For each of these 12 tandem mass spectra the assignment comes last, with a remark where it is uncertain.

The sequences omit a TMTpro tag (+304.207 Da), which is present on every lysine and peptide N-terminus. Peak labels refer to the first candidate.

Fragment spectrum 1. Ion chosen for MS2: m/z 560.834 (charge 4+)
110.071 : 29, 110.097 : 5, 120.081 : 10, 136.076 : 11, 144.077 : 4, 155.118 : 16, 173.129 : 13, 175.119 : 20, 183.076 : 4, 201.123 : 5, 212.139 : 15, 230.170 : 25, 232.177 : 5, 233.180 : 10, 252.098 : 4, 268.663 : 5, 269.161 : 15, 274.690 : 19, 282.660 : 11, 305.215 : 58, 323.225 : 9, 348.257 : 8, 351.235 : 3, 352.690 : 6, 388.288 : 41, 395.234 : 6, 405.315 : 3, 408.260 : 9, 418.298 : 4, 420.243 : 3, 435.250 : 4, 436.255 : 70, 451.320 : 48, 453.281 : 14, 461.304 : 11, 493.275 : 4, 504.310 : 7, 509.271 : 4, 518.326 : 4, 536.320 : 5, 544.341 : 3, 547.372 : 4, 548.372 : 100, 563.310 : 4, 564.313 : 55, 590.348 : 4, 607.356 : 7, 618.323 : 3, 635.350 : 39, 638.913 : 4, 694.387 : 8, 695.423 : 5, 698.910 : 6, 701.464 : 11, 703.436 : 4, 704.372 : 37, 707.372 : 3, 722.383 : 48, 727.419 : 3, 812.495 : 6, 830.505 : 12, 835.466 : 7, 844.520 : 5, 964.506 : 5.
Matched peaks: none
Proposed peptides: no confident match
Neutral mass: 2239.307 Da

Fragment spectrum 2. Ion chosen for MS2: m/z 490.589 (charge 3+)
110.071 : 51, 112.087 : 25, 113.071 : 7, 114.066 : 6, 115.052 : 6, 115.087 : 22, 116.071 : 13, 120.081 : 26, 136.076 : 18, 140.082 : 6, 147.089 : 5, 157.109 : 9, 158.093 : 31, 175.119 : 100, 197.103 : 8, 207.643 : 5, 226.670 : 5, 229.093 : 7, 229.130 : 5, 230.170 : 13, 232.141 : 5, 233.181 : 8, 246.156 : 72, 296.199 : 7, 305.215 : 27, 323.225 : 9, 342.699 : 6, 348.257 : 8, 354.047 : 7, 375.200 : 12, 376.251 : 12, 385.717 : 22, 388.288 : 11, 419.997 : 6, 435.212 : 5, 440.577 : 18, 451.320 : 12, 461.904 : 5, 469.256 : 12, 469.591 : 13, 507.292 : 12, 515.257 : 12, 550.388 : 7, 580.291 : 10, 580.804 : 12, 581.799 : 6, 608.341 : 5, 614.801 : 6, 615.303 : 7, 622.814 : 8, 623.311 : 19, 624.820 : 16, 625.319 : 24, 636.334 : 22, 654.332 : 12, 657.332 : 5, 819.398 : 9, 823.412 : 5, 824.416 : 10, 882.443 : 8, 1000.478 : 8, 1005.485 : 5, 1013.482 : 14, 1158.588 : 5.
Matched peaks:
175.119 y1
246.156 y2
375.200 y3
376.251 b1
507.292 b2
636.334 b3
157.109 y1-H2O
158.093 y1-NH3
229.130 y2-NH3
515.257 y5-CH4SO
348.257 a1
608.341 a3
469.256 parent-CH4SO+++
112.087 R-NH3 immonium
305.215 intact tag
469.591 parent-CH4SO+++ 13C
Proposed peptides:
  AMEVRGM(+15.99)EAR, probability 75%
Neutral mass: 1468.745 Da

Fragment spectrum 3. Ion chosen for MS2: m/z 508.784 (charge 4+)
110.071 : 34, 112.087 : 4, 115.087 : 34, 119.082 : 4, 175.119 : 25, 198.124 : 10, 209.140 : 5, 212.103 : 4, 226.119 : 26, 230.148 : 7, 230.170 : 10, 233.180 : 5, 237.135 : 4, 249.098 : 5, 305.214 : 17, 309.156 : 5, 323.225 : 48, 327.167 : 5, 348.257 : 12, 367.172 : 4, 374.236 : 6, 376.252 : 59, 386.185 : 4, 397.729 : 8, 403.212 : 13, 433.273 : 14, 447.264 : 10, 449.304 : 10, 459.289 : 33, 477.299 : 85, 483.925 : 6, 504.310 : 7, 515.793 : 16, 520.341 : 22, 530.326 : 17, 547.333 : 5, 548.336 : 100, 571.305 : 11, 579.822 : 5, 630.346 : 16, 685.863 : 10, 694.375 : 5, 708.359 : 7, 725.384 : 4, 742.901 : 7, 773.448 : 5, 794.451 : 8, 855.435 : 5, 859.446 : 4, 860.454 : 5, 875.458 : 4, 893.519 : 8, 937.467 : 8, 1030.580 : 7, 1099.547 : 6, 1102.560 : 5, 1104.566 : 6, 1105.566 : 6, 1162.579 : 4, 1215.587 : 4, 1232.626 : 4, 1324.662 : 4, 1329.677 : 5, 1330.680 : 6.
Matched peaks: none
Proposed peptides: no reliable match
Neutral mass: 2031.107 Da

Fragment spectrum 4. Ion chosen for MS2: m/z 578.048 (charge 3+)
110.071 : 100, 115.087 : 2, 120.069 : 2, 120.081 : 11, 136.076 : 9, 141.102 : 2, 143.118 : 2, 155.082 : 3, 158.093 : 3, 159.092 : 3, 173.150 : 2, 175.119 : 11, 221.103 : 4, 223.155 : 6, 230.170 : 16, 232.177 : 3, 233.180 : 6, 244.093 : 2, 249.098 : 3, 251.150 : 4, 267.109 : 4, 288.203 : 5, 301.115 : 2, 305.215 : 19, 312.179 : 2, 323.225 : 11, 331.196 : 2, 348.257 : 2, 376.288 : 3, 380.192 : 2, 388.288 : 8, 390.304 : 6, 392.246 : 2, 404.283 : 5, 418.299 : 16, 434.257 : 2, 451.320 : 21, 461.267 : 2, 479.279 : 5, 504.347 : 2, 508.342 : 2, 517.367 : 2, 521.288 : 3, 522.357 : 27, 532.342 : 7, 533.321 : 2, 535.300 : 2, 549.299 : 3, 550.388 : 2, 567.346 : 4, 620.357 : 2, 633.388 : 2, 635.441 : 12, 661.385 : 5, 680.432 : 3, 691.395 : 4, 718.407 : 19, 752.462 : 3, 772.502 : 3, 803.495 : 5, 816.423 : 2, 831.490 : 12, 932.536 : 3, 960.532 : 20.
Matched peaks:
451.320 y1
550.388 y2
418.299 b1
680.432 y3-NH3
390.304 a1
120.081 F immonium
305.215 intact tag
Proposed peptides:
  LKNAFVK, probability 30%
Neutral mass: 1731.122 Da

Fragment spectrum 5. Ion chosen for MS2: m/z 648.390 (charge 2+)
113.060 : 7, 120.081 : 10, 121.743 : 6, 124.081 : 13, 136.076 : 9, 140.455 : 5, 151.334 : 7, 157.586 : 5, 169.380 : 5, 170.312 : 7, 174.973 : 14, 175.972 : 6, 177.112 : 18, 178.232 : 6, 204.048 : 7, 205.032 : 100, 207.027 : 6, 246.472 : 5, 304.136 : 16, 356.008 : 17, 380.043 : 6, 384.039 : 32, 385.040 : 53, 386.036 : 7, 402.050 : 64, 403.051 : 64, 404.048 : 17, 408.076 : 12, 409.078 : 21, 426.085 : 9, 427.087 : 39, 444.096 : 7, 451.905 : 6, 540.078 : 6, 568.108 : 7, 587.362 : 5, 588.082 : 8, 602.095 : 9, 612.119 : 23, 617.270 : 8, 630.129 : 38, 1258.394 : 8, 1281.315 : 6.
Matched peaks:
587.362 y5
Proposed peptides:
  LGPHTPTLR, probability 50%
Neutral mass: 1294.765 Da

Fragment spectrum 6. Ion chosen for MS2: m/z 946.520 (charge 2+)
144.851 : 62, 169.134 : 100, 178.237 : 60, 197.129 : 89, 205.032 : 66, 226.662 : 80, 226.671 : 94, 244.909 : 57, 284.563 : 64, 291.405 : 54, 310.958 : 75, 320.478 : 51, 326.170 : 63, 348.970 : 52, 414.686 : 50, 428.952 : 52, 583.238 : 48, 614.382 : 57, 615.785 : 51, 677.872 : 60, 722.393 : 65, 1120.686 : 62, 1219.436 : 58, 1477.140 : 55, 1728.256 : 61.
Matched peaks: none
Proposed peptides: unidentified
Neutral mass: 1891.025 Da

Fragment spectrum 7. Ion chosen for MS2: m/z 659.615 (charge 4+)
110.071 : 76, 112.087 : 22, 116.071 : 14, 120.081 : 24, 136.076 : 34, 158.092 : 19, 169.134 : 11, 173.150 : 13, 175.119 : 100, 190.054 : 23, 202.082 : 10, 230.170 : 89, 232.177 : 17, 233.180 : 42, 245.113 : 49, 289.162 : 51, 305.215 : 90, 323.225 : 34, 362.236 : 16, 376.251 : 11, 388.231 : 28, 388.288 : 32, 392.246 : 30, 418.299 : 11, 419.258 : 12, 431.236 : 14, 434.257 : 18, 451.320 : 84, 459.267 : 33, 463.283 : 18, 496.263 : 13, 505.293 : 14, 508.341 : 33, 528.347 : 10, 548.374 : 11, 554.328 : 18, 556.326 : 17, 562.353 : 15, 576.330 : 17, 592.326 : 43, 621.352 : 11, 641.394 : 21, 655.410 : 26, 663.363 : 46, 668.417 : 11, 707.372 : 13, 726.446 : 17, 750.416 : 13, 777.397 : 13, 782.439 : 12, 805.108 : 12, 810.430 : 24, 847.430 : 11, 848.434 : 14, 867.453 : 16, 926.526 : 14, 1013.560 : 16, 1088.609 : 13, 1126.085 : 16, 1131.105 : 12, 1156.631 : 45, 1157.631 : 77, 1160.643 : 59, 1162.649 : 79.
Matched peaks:
175.119 y1
289.162 y2
376.251 b1
463.283 b2
592.326 b3
1160.643 b9
158.092 y1-NH3
1013.560 y17-NH3++
110.071 H immonium
112.087 R-NH3 immonium
305.215 intact tag
Proposed peptides:
  ASEVPSLTALHTLWLREHNR isolated at M+1, probability 80%
Neutral mass: 2634.431 Da (M+1 peak)

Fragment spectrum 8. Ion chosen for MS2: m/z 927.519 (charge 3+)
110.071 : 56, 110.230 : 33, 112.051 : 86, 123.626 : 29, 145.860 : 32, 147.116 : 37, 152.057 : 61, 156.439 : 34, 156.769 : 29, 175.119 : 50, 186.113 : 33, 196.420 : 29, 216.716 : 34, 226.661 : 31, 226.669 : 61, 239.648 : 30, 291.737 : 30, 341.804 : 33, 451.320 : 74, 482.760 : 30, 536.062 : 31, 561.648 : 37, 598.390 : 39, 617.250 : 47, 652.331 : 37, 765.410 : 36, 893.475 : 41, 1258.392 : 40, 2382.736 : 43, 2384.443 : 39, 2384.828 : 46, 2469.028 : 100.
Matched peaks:
451.320 y1
598.390 y2
652.331 b3
765.410 b4
893.475 b5
110.071 H immonium
Proposed peptides:
  TDMIQALGGVEGILEHTLFK, probability 90%
Neutral mass: 2779.535 Da

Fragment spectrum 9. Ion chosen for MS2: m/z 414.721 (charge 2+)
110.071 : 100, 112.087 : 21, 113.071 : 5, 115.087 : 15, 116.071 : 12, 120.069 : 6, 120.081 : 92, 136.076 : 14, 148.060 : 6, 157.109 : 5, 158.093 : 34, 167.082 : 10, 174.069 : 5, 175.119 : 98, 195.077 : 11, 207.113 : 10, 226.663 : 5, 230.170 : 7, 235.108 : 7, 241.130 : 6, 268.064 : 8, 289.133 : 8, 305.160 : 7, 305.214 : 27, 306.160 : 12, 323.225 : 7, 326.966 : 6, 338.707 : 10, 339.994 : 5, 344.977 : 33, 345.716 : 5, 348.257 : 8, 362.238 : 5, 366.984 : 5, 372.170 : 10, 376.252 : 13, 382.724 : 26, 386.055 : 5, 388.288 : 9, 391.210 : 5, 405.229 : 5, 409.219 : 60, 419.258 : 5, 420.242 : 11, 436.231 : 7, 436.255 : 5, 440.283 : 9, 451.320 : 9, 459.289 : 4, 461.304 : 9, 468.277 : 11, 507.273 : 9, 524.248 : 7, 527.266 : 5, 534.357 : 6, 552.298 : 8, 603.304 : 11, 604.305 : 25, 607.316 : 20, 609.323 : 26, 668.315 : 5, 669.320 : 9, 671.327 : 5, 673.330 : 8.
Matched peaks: none
Proposed peptides: no confident match
Neutral mass: 827.427 Da

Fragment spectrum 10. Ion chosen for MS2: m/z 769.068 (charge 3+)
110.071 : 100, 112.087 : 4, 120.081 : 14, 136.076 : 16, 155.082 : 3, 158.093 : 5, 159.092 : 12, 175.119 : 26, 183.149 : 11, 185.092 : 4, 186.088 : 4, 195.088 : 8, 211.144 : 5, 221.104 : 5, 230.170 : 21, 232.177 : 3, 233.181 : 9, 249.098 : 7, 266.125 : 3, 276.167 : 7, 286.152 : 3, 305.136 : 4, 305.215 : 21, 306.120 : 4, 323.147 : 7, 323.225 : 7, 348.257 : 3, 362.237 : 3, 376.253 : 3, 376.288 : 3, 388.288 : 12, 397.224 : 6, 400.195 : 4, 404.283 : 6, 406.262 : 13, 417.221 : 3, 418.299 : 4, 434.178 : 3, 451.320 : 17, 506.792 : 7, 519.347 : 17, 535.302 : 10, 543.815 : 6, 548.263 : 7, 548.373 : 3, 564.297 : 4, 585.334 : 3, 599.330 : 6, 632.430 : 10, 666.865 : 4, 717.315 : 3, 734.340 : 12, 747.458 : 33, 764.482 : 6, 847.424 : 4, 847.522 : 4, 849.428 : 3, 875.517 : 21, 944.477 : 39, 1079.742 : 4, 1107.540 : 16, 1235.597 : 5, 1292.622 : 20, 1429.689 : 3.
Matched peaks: none
Proposed peptides: no reliable match
Neutral mass: 2304.182 Da

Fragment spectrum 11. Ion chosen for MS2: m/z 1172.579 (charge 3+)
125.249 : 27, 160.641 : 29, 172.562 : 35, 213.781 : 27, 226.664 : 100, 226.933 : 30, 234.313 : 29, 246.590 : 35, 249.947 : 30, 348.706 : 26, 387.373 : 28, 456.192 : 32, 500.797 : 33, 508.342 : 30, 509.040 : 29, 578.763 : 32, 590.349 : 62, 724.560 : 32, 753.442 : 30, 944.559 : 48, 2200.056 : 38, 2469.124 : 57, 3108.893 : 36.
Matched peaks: none
Proposed peptides: unassigned
Neutral mass: 3514.715 Da

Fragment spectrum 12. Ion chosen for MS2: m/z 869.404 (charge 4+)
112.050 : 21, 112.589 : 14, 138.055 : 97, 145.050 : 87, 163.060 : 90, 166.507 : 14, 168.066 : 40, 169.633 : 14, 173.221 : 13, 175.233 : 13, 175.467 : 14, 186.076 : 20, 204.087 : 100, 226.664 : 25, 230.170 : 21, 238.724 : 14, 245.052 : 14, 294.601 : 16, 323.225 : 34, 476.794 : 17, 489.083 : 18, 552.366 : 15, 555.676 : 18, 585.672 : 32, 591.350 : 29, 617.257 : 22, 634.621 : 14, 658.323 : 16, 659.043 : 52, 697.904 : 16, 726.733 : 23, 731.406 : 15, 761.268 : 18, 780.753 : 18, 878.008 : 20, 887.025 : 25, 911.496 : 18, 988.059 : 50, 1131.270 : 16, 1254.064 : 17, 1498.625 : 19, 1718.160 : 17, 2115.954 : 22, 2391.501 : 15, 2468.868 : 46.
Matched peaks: none
Proposed peptides: unidentified
Neutral mass: 3473.587 Da

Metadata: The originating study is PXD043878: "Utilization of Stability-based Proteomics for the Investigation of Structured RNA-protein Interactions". The sample material stems from Homo sapiens. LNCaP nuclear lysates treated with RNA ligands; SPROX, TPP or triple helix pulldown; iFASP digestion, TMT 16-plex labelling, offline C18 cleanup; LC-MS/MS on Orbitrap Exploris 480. Recorded for this sample: strain: LNCaP; material: nuclear lysate. Enzyme used for proteolysis: trypsin. Run on Orbitrap Exploris 480, fragmented with HCD.